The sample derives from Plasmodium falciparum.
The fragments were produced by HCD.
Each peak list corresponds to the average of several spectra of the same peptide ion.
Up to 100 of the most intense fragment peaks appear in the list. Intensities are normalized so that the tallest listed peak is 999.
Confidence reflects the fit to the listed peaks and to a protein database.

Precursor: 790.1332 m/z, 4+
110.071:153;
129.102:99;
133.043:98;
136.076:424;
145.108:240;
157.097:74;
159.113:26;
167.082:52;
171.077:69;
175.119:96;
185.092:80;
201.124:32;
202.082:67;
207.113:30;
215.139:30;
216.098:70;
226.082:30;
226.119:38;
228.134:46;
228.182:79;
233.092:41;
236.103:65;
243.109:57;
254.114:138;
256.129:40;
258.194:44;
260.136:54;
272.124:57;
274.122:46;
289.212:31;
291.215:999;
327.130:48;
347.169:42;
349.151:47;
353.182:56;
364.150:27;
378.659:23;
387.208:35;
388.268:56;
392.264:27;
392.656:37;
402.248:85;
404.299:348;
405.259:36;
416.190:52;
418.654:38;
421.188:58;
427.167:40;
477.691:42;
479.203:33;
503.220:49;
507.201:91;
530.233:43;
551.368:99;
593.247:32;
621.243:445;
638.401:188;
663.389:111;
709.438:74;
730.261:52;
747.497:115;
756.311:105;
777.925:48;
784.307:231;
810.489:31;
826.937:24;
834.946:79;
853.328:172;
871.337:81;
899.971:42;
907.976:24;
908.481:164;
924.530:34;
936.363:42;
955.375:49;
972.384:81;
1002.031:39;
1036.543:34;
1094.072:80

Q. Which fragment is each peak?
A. 291.215 (y1 +K[iTRAQ4plex]), 404.299 (y2 +I), 551.368 (y3 +F), 638.401 (y4 +S), 709.438 (y5 +A), 810.489 (y6 +T), 924.530 (y7 +N), 663.389 (y9^2 +K[iTRAQ4plex]E), 777.925 (y11^2 +ND), 834.946 (y12^2 +N), 908.481 (y13^2 +F), 260.136 (b1 +[iTRAQ4plex]-D), 347.169 (b2 +S), 507.201 (b3 +C[Carbamidomethyl]), 621.243 (b4 +N), 784.307 (b5 +Y), 871.337 (b6 +S), 972.384 (b7 +T), 1036.543 (y8-NH3), 899.971 (y13-NH3^2), 853.328 (b6-H2O), 479.203 (a3), 593.247 (a4), 756.311 (a5), 157.097 (int(PS-CO)), 167.082 (int(PS-H2O)), 185.092 (int(PS)), 216.098 (int(NT)), 254.114 (int(PSS-H2O)), 272.124 (int(PSS)), 402.248 (int(K[iTRAQ4plex]E)), 133.043 (imm. C(cam)), 136.076 (imm. Y), 145.108 (intact tag)

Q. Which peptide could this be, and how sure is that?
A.
* [iTRAQ4plex]-DSC[Carbamidomethyl]NYSTPSSVFNNDK[iTRAQ4plex]ENTASFIK[iTRAQ4plex], 0.99

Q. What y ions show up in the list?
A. y1, y2, y3, y4, y5, y6, y7, y9, y11, y12 and y13.

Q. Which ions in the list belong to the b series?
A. b1, b2, b3, b4, b5, b6 and b7.